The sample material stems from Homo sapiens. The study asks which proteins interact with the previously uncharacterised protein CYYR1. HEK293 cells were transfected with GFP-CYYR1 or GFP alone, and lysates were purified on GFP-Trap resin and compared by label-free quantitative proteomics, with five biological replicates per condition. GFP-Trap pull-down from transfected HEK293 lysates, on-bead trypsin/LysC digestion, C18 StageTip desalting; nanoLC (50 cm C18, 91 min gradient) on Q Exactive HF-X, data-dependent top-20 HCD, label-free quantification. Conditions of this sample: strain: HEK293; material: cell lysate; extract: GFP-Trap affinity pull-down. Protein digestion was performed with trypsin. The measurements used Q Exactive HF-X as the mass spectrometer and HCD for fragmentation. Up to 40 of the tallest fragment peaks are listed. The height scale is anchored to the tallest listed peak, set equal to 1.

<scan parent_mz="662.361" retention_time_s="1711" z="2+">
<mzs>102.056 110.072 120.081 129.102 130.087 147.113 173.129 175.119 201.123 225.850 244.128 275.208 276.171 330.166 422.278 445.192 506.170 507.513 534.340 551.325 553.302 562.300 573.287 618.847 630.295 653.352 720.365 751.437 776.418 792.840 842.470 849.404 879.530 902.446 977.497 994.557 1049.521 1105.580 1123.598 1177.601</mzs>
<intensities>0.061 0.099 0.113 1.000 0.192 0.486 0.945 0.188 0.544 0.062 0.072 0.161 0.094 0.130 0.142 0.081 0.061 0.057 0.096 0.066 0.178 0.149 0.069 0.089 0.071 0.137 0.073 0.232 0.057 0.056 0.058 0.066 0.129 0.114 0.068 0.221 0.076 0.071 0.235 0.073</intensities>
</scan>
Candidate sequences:
#1 SLEDKSLEFKK [99%]
Modified residues: none; Formula: C59H98N14O20; Calculated monoisotopic mass: 1322.7082 Da; Share of listed intensity explained: 85%; Bond coverage: 9 of 10; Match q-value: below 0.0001; Protein: Golgin subfamily A member 4 (GOLGA4, Q13439); Position in protein: 1198-1208; Organism: Homo sapiens
Annotated peaks:
129.102  y1-H2O+
173.129  a2+
201.123  b2+
147.113  y1+
1123.598  y9+
751.437  y6+
994.557  y8+
130.087  y1-NH3+
553.302  y9-H2O++
275.208  y2+
562.300  y9++
422.278  y3+
653.352  p-H2O++
330.166  b3+
879.530  y7+
902.446  b8+
120.081  imm F
276.171  internal FK
618.847  y10++
445.192  b4+
1049.521  b9+
1177.601  b10+
244.128  internal DK
1105.580  y9-H2O+
573.287  b5+
551.325  y4+
102.056  imm E